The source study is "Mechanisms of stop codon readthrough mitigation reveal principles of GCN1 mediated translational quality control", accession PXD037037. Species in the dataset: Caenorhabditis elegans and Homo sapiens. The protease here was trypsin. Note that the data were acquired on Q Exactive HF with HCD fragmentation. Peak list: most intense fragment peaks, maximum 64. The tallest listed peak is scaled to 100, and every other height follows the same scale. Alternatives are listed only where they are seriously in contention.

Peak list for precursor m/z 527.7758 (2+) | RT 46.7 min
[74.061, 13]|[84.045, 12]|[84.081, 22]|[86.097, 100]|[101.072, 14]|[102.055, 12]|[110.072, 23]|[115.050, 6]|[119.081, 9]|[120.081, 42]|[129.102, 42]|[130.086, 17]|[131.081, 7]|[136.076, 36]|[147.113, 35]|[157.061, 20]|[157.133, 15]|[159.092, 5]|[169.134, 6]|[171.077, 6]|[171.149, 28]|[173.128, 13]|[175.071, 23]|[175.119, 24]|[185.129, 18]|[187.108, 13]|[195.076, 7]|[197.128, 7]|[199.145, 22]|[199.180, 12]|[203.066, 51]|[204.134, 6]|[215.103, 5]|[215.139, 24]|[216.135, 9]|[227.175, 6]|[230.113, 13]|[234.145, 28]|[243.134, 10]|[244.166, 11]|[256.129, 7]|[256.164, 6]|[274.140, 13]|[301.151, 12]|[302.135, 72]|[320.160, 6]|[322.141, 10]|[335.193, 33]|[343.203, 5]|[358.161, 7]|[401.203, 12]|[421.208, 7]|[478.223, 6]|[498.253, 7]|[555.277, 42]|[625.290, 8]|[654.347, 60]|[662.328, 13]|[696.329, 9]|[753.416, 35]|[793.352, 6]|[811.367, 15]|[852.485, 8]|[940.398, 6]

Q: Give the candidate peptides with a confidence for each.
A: SDVVVGYTSK
ID confidence: 99%

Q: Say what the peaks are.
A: 74.06 immonium T, 84.08 immonium K-NH3, 129.10 y1-H2O, 130.09 y1-NH3, 136.08 immonium Y, 147.11 y1, 171.15 internal-VV-CO, 175.07 a2, 187.11 internal-DV-CO, 199.15 internal-VV, 203.07 b2, 215.10 internal-DV, 216.14 y2-H2O, 234.15 y2, 256.16 internal-VVG, 274.14 a3, 302.14 b3, 320.16 internal-VGY, 322.14 internal-GYT, 335.19 y3, 401.20 b4, 421.21 internal-VGYT, 498.25 y4, 555.28 y5, 654.35 y6, 753.42 y7, 852.49 y8

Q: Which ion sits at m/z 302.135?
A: The ion at m/z 302.135 is b3, corresponding to the first 3 residues (SDV), charge 1+.

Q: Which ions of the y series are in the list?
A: y1, y2, y3, y4, y5, y6, y7 and y8.

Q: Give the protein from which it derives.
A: ABC transporter ced-7 (ced-7, P34358, Caenorhabditis elegans), residues 87 to 96.

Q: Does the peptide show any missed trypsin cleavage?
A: Zero missed sites.